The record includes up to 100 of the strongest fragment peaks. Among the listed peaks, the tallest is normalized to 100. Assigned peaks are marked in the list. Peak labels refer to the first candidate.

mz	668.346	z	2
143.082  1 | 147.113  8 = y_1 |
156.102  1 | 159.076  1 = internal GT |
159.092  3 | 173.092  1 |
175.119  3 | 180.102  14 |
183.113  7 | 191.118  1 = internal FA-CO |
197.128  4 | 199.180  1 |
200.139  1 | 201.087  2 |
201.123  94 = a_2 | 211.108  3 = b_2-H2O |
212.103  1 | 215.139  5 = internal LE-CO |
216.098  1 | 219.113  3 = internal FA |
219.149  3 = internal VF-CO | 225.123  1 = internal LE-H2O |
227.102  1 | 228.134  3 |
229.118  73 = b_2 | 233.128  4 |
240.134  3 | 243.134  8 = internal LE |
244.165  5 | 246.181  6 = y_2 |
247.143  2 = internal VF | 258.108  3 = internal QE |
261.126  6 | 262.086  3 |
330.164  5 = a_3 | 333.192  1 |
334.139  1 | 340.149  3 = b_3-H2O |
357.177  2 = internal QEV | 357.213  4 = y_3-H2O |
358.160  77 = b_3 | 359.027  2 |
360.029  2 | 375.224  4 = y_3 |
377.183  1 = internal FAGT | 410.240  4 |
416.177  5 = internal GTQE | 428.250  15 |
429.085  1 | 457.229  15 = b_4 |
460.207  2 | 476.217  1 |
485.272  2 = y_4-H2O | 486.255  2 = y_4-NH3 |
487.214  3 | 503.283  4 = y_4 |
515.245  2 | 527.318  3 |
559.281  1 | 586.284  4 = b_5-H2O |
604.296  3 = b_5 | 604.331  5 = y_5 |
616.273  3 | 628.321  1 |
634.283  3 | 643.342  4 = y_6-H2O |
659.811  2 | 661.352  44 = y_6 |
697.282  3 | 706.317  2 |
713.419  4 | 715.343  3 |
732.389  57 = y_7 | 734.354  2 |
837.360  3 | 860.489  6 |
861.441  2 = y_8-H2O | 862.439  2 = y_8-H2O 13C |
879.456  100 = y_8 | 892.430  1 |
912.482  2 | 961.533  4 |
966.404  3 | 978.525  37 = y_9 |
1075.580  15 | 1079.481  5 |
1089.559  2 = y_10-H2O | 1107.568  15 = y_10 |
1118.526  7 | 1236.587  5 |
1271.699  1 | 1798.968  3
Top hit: DLEVFAGTQEVK
Confidence: 99%
PTMs: none | Protein's organism: Mus musculus | Order taken from the database: D1-L2

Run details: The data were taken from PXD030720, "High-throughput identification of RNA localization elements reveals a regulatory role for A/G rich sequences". Organism of origin: Mus musculus. Digest: trypsin. The measurements were made on Q Exactive HF. Note that fragments of known charge are reported as if singly charged.